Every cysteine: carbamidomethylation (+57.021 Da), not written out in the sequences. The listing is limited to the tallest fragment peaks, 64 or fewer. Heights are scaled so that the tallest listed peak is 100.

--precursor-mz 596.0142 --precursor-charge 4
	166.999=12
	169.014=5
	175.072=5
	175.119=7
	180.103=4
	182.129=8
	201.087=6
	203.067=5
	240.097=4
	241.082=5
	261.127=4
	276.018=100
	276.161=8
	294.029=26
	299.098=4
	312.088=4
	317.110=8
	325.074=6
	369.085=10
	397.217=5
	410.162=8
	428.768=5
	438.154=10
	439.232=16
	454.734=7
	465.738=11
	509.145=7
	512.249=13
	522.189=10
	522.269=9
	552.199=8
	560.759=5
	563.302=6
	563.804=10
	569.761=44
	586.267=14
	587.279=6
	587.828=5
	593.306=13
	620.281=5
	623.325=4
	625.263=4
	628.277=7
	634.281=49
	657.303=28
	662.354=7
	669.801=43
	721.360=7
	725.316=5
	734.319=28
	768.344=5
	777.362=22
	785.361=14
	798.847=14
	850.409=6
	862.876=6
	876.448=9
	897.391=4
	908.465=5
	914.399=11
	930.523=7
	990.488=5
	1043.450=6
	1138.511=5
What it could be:
- HRESLGLDDDEAEEQAM[Oxidation]YTR | confident, 99%
Mods: oxidation on M17 | Chemical formula: C96H149N29O40S | Precursor mass error: +1.7 ppm | Bonds covered: 14 of 19 | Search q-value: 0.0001 | Protein match: RNA polymerase-associated protein LEO1 (LEO1, P38439) | Organism: Saccharomyces cerevisiae | Residues the ladder does not order: H1-L5, G6-L7
Explained peaks:
y1	175.119
internal EA	201.087
y2	276.161
b7 2+	397.217
y3	439.232
b8 2+	454.734
b9 2+	512.249
y4-CH4SO	522.269
b10-H2O 2+	560.759
b10 2+	569.761
y4	586.267
y5-CH4SO	593.306
b5	623.325
b11 2+	634.281
y5	657.303
b12 2+	669.801
y6-CH4SO	721.360
b13-H2O 2+	725.316
b13 2+	734.319
y6-NH3	768.344
y6	785.361
b14 2+	798.847
y7-CH4SO	850.409
b15 2+	862.876
y7-NH3	897.391
b8	908.465
y7	914.399
y8	1043.450
b10	1138.511
Looks chimeric with: DSNVDCIIEK [z=2] - b2 203.067, b3 317.110, y5 662.354, y7 876.448, y8 990.488

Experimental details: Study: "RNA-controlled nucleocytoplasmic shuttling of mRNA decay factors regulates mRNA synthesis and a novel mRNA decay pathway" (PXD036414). Sample source (organism): Saccharomyces cerevisiae. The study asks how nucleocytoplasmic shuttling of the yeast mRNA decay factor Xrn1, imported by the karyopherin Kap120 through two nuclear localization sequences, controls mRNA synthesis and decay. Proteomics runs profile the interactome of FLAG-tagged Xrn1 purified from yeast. Recorded for this sample: treatment: anti-FLAG pull-down (bait Xrn1-FLAG); extract: SDS-PAGE in-gel tryptic digest. For digestion, trypsin was used. MS2 spectra: HCD, acquired on Q Exactive.